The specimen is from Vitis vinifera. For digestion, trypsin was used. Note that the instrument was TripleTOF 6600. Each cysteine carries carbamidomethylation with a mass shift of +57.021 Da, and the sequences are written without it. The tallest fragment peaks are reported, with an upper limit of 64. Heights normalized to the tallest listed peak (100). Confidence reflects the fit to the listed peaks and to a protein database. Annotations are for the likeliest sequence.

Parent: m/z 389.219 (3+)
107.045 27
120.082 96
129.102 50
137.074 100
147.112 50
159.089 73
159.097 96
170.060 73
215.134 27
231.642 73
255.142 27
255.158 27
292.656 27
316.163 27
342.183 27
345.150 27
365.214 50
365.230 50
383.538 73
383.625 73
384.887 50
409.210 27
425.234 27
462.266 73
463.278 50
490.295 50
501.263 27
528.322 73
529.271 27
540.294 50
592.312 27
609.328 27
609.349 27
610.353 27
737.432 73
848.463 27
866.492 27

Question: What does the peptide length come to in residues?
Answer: Peptide length = 9 residues.

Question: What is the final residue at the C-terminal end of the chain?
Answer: Lysine (K)

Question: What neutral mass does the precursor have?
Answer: The neutral mass is 1164.635 Da, from (m/z − 1.00728) × 3.

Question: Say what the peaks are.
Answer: 120.082 imm(F) | 129.102 y_1-H2O | 147.112 y_1 | 159.089 imm(W) | 231.642 y_4^2+ | 316.163 internal FPA | 365.214 y_3 | 383.538 parent-NH3^3+ | 425.234 y_7-NH3^2+ | 462.266 y_4 | 490.295 y_8^2+ | 501.263 b_8-H2O^2+ | 540.294 b_4-NH3 | 592.312 y_5-NH3 | 609.349 y_5 | 737.432 y_6 | 848.463 y_7-H2O | 866.492 y_7

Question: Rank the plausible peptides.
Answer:
#1 WLEKFPAFK (confidence 99%)

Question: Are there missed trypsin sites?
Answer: Yes: after K4 (1 in all).

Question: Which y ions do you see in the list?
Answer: y1, y3, y4, y5, y6, y7 and y8.

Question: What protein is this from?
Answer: Carboxypeptidase (VitviT2T_027985, A0ABY9DS94), residues 155 to 163 (not unique: other genes encoding it, 2).

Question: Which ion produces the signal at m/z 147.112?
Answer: The peak at m/z 147.112 belongs to y_1, i.e. the last residue (K), charge 1+.